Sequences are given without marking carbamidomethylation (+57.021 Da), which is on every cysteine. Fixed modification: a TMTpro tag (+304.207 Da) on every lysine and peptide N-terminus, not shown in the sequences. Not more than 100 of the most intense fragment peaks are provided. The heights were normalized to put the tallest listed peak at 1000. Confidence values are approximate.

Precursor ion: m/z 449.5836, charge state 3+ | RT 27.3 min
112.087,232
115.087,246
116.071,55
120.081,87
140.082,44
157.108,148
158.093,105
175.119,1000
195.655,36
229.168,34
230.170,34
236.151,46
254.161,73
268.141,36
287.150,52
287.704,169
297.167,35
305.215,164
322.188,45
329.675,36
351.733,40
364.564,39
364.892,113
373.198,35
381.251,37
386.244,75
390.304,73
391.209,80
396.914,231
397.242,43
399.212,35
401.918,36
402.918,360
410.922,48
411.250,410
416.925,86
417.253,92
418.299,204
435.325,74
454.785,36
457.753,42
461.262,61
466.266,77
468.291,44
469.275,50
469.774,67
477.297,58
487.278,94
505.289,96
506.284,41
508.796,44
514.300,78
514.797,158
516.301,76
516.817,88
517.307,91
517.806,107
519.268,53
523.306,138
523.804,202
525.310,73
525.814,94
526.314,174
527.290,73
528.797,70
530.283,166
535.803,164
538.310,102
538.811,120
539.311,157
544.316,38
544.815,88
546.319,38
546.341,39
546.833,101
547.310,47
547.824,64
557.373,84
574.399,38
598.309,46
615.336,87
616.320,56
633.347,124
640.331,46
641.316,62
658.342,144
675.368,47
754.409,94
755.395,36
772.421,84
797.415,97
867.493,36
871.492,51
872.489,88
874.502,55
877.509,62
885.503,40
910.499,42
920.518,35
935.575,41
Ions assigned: 175.119 is y1 +R | 418.299 is b1 +L | 574.399 is b2 +R | 287.704 is b2²⁺ | 351.733 is b3²⁺ +Q | 157.108 is y1-H2O | 158.093 is y1-NH3 | 461.262 is y3-NH3 | 547.310 is y4-H3PO4 | 675.368 is y5-H3PO4 | 557.373 is b2-NH3 | 386.244 is b4-H3PO4²⁺ | 390.304 is a1 | 416.925 is precursor-H3PO4³⁺ | 112.087 is R-NH3 immonium | 120.081 is F immonium | 305.215 is cleaved tag
Match: LRQS(ph)FRR 95%
Theoretical neutral mass: 1345.7305 Da
Matched intensity: 28%
Neutral mass: 1345.729 Da
Residues the ladder does not order: S4-R6

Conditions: Organism of origin: Homo sapiens. Recorded for this sample: material: cortical organoids. Proteins were subjected to digestion with trypsin. The instrument in this experiment was Orbitrap Fusion Lumos; ions were fragmented by HCD.